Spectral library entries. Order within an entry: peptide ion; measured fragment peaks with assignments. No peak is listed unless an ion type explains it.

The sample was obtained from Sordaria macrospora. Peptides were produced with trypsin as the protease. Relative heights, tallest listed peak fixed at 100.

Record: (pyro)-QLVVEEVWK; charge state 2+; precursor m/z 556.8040
84.045	2	a1
84.081	5	K-NH3 immonium
86.097	12	L/I immonium
129.102	6	y1-H2O
130.086	7	y1-NH3
147.113	14	y1
159.092	10	W immonium
171.149	19	internal-VV-CO
197.128	16	a2
199.144	7	internal-VV
201.123	7	internal-VE-CO
225.123	9	b2
229.118	15	internal-VE
259.093	6	internal-EE
286.153	2	internal-VW
296.196	19	a3
315.180	6	y2-H2O
316.165	4	y2-NH3
324.191	34	b3
333.191	49	y2
340.151	5	internal-VEE-H2O
358.160	24	internal-VEE
395.213	2	y6^2+
395.263	8	a4
415.196	1	internal-EVW
423.258	8	b4
432.260	17	y3
457.226	10	internal-VVEE
543.291	5	y4-H2O
544.238	2	internal-EEVW
552.299	3	b5
561.303	35	y4
672.332	14	y5-H2O
690.346	100	y5
789.414	73	y6
888.475	7	y7
Confidence: almost certain, 99%